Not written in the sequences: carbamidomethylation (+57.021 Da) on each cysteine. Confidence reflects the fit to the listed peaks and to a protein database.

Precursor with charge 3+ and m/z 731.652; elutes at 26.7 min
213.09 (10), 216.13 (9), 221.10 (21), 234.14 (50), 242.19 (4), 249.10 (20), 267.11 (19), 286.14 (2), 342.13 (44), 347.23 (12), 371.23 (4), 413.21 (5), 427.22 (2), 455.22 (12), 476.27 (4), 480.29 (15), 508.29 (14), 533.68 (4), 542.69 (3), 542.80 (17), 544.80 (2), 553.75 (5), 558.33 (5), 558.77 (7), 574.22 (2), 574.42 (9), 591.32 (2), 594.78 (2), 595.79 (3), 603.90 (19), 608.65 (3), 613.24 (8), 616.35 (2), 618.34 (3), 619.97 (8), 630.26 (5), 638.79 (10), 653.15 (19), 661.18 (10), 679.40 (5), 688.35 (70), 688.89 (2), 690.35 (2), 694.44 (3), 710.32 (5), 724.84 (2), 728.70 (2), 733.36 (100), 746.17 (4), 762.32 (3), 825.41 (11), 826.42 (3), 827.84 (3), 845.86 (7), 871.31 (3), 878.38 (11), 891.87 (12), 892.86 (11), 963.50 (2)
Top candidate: LKEHM(+15.99)QYCM(+15.99)DHPDEISK
How sure: near certain
Calculated monoisotopic mass: 2191.9337 Da
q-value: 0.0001
Measured neutral mass: 2191.934 Da
Order taken from the database: L1-K2, M5-D10, P12-D13, S16-K17
Peak labels: y2-H2O 216.13, y2 234.14, b2 242.19, internal PDE 342.13, y3 347.23, b3 371.23, y7²⁺ 413.21, internal PDEI 455.22, y4 476.27, a4 480.29, b4 508.29, y6 688.35, parent-CH4SO³⁺ 710.32, y7 825.41

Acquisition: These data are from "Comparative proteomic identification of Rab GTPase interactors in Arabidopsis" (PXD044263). Species of origin: Arabidopsis thaliana. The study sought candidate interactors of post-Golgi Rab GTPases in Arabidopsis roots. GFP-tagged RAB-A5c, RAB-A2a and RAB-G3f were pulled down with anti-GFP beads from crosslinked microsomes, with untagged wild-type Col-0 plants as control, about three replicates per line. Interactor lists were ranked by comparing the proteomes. Sample details: strain: Col-0; material: roots; treatment: naphthyl acetic acid; dose: 5 µM; time: 3 days after treatment (17 days growth); medium: 0.3x Murashige and Skoog, 1% sucrose, liquid; extract: anti-GFP co-immunoprecipitation of crosslinked microsomes. Digestion was done with trypsin. MS used: Q Exactive.